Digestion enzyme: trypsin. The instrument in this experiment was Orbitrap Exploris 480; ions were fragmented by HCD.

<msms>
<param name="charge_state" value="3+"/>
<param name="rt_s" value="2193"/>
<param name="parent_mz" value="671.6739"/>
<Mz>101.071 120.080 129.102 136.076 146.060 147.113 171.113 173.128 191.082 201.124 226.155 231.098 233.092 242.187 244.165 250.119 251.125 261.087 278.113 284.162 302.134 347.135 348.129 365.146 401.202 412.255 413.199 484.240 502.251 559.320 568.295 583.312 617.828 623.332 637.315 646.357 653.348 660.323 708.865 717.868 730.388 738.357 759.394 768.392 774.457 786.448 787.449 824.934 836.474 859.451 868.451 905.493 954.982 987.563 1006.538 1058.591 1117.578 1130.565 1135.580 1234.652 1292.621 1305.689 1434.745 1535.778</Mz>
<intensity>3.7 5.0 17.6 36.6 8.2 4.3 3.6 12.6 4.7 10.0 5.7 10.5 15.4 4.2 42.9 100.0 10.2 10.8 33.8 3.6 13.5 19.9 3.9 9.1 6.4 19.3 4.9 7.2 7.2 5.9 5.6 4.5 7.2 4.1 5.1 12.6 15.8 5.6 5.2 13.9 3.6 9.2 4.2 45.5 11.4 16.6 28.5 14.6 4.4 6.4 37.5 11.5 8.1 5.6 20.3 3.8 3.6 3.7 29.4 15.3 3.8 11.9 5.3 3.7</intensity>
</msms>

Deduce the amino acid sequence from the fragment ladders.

The neutral mass is 2012.000 Da for the 3+ precursor at m/z 671.6739.

y series, read from the C-terminus, starting from water plus a proton (19.018):
y1 147.113: +128.095 = K
y2 244.165: +97.052 = P
y4 412.255: +168.090 = possibly A + P (order not shown)
y5 559.320: +147.065 = F
y6 646.357: +87.037 = S
y7 774.457: +128.100 = K
y8 905.493: +131.036 = M
y9 1006.538: +101.045 = T
y10 1135.580: +129.042 = E
y11 1234.652: +99.072 = V
y12 1305.689: +71.037 = A
y14 1535.778: +230.089 = possibly E + T, or M + V (order not shown)
From the last y ion to the whole peptide (MH+): 477.23 = an unresolved gap

We read the b series from the N-terminus, starting from a proton (1.007):
b2 278.113: +277.106 = possibly N + Y (order not shown)
b3 365.146: +87.033 = S

Given the precursor mass, the b ion at 365.146 and the y ion at 1535.778 break bonds that are 113.09 apart: L/I

From these steps alone: [277.106 Da]SL[230.089 Da]AVETMKSF[168.090 Da]PK. Mass does not tell L from I, so L stands for either.

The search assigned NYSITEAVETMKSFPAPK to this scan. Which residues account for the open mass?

- NY: calculated 277.106, observed 277.106
- TE: calculated 230.090, observed 230.089
- PA: calculated 168.090, observed 168.090
Peptide mass: 2011.992 Da (calculated).

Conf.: very high
Explained peaks: immonium F 120.080 | y1-H2O 129.102 | immonium Y 136.076 | y1 147.113 | internal-AV 171.113 | internal-SI-CO 173.128 | internal-SI 201.124 | y2-H2O 226.155 | internal-TE 231.098 | y2 244.165 | a2 250.119 | b2-NH3 261.087 | b2 278.113 | internal-TEA 302.134 | b3-H2O 347.135 | b3 365.146 | internal-TEAV 401.202 | y4 412.255 | y5 559.320 | y10++ 568.295 | y11++ 617.828 | y6 646.357 | y12++ 653.348 | y13-H2O++ 708.865 | y13++ 717.868 | y14-H2O++ 759.394 | y14++ 768.392 | y7 774.457 | y15++ 824.934 | y16-H2O++ 859.451 | y16++ 868.451 | y8 905.493 | y9 1006.538 | y10-H2O 1117.578 | y10 1135.580 | y11 1234.652 | y12 1305.689 | y14 1535.778